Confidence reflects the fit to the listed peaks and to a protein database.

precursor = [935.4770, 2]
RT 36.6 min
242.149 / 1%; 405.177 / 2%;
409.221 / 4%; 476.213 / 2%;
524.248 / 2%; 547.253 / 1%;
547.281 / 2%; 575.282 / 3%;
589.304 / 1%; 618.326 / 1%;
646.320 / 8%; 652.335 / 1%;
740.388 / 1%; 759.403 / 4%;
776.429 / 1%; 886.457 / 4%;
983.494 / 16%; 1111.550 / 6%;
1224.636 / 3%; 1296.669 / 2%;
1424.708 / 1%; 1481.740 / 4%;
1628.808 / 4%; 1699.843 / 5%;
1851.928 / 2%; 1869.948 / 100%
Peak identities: 242.149 [b3] | 405.177 [internal-AFGE] | 409.221 [y3] | 524.248 [y4] | 547.281 [y9-18^2+] | 575.282 [b6] | 618.326 [a7] | 646.320 [b7] | 652.335 [y5] | 759.403 [b8] | 983.494 [y8] | 1111.550 [y9] | 1224.636 [y10] | 1424.708 [y12] | 1481.740 [y13] | 1628.808 [y14] | 1699.843 [y15] | 1869.948 [precursor]
Suggested sequence: AVAFGEALQPSFKDYAR
Confidence in the match: high, 99%
Close rivals: none found
Calculated mass: 1868.9421 Da | Precursor mass error: -1.4 ppm | Backbone bonds with an ion: 11 of 16 | Organism: Caulobacter vibrioides | Measured neutral mass: 1868.939 Da

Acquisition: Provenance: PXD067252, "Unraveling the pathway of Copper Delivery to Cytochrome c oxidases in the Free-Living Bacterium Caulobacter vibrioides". Species: Caulobacter vibrioides NA1000. Conditions of this sample: strain: NA1000; material: whole cells. The protease here was trypsin. The mass spectrometer used for acquisition was timsTOF Pro.